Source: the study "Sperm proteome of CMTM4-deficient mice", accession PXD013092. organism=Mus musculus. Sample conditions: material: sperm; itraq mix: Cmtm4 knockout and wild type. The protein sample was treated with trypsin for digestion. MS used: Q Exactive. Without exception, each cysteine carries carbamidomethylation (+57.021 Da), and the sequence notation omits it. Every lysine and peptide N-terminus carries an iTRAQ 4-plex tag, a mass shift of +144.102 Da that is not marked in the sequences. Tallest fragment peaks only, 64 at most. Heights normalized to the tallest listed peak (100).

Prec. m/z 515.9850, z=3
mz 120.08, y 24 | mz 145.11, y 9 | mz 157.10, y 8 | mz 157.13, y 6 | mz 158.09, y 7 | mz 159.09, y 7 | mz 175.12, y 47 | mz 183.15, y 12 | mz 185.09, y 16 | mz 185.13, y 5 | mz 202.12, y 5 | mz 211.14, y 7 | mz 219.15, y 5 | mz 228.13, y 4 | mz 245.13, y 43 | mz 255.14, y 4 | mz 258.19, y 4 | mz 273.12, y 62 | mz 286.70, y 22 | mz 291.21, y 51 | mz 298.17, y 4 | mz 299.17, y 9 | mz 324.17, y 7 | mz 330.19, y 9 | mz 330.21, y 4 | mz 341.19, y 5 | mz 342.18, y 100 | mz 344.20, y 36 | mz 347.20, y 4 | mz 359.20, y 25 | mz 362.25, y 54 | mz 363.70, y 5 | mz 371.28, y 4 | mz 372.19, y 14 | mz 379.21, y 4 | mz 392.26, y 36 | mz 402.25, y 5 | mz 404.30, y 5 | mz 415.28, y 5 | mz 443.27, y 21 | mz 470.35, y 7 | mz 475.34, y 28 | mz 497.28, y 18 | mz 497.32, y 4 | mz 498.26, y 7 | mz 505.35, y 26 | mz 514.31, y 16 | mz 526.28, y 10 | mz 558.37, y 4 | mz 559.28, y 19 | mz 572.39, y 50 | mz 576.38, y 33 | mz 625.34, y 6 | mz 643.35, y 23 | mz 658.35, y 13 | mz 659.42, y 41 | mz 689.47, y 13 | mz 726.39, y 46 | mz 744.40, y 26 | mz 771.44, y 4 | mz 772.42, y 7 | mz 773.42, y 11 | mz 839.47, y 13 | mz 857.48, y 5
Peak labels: 145.11 -> cleaved tag | 291.21 -> y1+ | 330.19 -> b2+ | 392.26 -> y2+ | 415.28 -> a3+ | 443.27 -> b3+ | 497.28 -> b4-NH3+ | 505.35 -> y3+ | 514.31 -> b4+ | 558.37 -> y4-H2O+ | 576.38 -> y4+ | 625.34 -> b5-H2O+ | 643.35 -> b5+ | 689.47 -> y5+ | 726.39 -> b6-H2O+ | 744.40 -> b6+ | 839.47 -> b7-H2O+ | 857.48 -> b7+
Assignment: NAIAETIIALTK, 99%
PTMs: only the fixed ones; Elemental formula: C64[13C]6H124N16[15N]2O20; Calculated mass: 1544.9381 Da; Error: -3.2 ppm; Explained intensity: 32%; Bonds covered: 10 of 11; Protein's organism: Mus musculus; Observed mass: 1544.933 Da